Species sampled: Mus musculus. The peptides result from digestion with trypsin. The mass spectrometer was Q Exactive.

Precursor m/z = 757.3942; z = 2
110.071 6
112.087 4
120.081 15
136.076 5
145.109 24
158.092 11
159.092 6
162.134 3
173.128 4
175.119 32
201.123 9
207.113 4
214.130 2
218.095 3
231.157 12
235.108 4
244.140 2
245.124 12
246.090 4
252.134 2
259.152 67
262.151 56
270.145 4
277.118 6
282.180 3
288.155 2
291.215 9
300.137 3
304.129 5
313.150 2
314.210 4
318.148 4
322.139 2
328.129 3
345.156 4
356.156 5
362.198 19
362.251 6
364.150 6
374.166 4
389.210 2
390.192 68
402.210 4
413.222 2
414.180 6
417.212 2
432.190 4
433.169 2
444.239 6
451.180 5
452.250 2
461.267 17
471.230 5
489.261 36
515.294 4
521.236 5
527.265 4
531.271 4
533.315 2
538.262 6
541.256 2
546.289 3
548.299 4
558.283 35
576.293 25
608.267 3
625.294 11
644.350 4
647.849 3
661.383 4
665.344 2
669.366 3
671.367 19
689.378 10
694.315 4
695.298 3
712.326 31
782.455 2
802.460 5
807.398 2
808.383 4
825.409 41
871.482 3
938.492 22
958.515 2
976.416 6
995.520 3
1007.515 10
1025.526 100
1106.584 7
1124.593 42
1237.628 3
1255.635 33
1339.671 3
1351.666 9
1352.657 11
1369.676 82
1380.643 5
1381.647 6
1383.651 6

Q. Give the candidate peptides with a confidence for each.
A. [+144.1021]-NMVSILSSFESR (confidence 0.99)

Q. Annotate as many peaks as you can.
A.
ion	m/z
y9	1025.526
b2	390.192
b1	259.152
y2	262.151
y10	1124.593
y7	825.409
b3	489.261
b4-H2O	558.283
y11	1255.635
y1	175.119
y6	712.326
b4	576.293
cleaved tag	145.109
y8	938.492
a2	362.198
b5-H2O	671.367
a3	461.267
imm F	120.081
a1	231.157
y2-NH3	245.124
y1-NH3	158.092
y5	625.294
b5	689.378
y9-H2O	1007.515
SI internal	201.123
FE internal	277.118
y4	538.262
SFE internal	364.150
b6	802.460
y4-NH3	521.236
SSFE internal	451.180
SSF-H2O internal	304.129
SF-CO internal	207.113
a5	661.383
SF internal	235.108
y7-NH3	808.383
y3-NH3	374.166
SI-CO internal	173.128
LSS-H2O internal	270.145
y6-H2O	694.315
MVS internal	318.148
imm R-NH3	112.087
a4	548.299
SIL internal	314.210
y11-H2O	1237.628
y5-NH3	608.267
y6-NH3	695.298
b11	1339.671
MVS-H2O internal	300.137
b7-H2O	871.482
y7-H2O	807.398
SSF internal	322.139
b8-H2O	958.515
y2-H2O	244.140
LSS internal	288.155

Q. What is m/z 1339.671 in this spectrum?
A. The ion b11 accounts for m/z 1339.671: the first 11 residues (NMVSILSSFES), charge 1+.

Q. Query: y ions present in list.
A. y1, y2, y4, y5, y6, y7, y8, y9, y10 and y11.

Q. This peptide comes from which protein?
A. Exocyst complex component 7 (Exoc7, O35250), residues 41 to 52; the same sequence is also encoded elsewhere (other genes: 1).